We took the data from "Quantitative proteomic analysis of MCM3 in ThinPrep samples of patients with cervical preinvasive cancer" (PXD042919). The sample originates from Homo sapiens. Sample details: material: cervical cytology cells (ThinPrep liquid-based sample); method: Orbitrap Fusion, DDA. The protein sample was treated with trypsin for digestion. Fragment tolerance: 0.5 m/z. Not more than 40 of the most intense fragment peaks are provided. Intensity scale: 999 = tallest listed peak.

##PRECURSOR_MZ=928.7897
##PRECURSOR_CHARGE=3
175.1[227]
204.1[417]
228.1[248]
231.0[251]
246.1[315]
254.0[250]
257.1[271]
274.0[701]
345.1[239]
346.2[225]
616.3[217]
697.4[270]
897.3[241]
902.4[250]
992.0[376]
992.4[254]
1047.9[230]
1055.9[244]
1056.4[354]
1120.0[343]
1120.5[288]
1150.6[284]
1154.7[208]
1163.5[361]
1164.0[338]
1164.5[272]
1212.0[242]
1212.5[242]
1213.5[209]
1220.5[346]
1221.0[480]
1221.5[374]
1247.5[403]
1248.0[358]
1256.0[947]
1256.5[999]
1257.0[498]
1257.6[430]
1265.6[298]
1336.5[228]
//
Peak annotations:
y1 +R: 175.1
y5: 616.3
y9: 1150.6
y10 +D: 1265.6
y11^2+ +K: 697.4
y16^2+: 992.0
y17^2+ +Q: 1056.4
y18^2+ +Q: 1120.0
y19^2+ +S: 1163.5
y20^2+ +N: 1221.0
y21^2+ +A: 1256.5
y22^2+ +C(cam): 1336.5
b2 +IC(cam): 274.0
b3 +A: 345.1
b10: 1221.5
y19-18^2+: 1154.7
a2: 246.1
y20-17^2+ or y20-18^2+: 1212.0
Proposed sequence: IC(cam)ANSQQYQQAVKDYELEAEKLR, probability 0.99
Mods: carbamidomethylation on C2 | Calculated mass: 2783.3548 Da | Precursor mass error: -2.7 ppm | Intensity explained: 47% | Source protein: Periplakin (PPL, O60437) | Organism: Homo sapiens